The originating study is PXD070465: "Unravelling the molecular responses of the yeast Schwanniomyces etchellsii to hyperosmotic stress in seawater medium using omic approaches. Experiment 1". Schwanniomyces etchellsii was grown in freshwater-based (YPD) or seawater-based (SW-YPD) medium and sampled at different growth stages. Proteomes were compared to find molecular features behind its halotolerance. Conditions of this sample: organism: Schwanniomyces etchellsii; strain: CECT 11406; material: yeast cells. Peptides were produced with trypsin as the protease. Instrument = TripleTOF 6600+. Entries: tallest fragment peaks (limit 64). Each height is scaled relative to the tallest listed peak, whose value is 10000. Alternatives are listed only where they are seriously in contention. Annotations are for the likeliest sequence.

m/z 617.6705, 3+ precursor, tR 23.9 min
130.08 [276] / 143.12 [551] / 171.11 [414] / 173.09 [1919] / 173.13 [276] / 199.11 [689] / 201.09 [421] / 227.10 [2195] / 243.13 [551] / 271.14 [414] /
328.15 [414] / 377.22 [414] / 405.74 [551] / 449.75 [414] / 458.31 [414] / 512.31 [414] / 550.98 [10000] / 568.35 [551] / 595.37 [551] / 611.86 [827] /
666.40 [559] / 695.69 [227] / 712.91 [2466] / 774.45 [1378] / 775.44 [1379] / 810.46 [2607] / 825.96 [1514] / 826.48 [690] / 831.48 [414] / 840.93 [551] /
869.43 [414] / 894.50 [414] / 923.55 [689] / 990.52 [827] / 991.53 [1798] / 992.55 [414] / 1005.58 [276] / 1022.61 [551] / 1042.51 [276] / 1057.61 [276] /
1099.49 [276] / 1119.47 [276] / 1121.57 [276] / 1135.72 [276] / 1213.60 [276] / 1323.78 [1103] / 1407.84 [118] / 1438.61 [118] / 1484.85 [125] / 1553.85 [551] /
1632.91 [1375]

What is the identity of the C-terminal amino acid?
Arginine (R)

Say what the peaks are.
458.31 y4+, 595.37 y5+, 666.40 y6+, 377.22 y7++, 810.46 y8+, 405.74 y8++, 923.55 y9+, 1022.61 y10+, 1135.72 y11+, 568.35 y11++, 611.86 y12++, 1323.78 y13+, 712.91 y14++, 1553.85 y15+, 825.96 y16++, 550.98 y16+++, 201.09 b2+, 1005.58 y10-NH3+, 1632.91 y16-H2O+, 173.09 a2+, 328.15 int(PET)

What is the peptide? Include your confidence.
  EAPETTSLVLGSAHALVR (99%)